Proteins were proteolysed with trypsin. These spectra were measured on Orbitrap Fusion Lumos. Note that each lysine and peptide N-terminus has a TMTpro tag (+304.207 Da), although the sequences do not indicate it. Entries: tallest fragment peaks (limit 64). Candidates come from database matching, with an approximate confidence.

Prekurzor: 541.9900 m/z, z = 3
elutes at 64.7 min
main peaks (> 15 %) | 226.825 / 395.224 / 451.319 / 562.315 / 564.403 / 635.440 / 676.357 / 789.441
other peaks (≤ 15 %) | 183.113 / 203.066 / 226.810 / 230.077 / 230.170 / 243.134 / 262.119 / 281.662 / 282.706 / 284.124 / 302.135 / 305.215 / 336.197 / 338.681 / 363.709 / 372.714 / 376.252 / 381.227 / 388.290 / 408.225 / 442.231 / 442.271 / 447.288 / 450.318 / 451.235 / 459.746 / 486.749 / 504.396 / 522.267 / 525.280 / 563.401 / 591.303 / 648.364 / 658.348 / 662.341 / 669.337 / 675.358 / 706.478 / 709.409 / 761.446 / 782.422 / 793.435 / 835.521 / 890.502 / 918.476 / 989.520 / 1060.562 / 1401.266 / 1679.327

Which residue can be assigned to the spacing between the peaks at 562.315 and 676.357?
The interval measures 114.042 and matches asparagine (N), residue mass 114.043.

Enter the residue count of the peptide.
A total of 10 residues.

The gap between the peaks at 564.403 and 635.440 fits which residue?
A gap of 71.037 fits alanine (A), residue mass 71.037.

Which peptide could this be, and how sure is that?
AADNLEAAIK [high]

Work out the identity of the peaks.
DN internal (230.077); LE internal (243.134); y2²⁺ (282.706); tag ion (305.215); b1 (376.252); b2 (447.288); y1 (451.319); b3 (562.315); y2 (564.403); y3 (635.440); a4 (648.364); b4-H2O (658.348); b4 (676.357); y4 (706.478); a5 (761.446); b5 (789.441); y5 (835.521); b6 (918.476); b7 (989.520); b8 (1060.562)

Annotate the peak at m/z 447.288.
The peak at m/z 447.288 belongs to b2, i.e. the first 2 residues (AA), charge 1+.

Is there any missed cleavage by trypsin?
Zero missed sites.

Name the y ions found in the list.
y1, y2, y3, y4 and y5.

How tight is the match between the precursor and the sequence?
-0.4 ppm, based on a calculated m/z of 541.9902.